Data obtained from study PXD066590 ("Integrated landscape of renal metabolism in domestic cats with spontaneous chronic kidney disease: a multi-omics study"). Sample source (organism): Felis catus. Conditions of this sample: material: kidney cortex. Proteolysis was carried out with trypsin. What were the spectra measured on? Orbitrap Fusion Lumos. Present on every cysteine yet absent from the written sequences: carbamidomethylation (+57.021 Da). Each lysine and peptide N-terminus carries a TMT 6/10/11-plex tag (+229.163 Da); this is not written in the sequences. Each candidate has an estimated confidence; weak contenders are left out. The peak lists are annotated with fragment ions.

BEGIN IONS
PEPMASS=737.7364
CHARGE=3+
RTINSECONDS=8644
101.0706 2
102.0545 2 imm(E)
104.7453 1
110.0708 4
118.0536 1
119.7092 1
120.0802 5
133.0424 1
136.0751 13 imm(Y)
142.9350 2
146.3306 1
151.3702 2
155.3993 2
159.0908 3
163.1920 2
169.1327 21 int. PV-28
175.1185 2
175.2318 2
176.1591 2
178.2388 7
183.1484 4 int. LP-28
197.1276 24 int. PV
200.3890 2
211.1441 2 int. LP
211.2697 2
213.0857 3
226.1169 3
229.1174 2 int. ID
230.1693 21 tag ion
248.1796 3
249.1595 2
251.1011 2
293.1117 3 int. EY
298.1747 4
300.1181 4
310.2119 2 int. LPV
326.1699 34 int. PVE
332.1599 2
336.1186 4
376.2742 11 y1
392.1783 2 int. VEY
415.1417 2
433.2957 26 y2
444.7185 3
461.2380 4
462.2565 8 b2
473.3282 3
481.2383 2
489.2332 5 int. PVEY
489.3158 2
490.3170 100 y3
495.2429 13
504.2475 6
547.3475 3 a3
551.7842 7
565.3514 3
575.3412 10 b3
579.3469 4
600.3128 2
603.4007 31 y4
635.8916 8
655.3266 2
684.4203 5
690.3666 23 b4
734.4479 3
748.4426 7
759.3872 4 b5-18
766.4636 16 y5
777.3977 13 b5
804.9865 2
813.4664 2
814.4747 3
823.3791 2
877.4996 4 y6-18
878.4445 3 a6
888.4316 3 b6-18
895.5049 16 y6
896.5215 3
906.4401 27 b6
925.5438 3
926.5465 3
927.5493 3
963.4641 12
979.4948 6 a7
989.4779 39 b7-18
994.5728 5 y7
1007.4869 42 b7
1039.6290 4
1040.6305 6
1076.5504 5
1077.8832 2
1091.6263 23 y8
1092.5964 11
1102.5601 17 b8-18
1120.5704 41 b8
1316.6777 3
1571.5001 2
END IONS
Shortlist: {"TMIDSETLPVEYLGGK": "almost certain"}
Elemental formula: C93[13C]8H165N19[15N]2O31S
Bond coverage: 14 of 15
Protein match: Choline/carnitine acyltransferase domain-containing protein (CRAT, A0ABI7XV32)
Precursor neutral mass: 2210.187 Da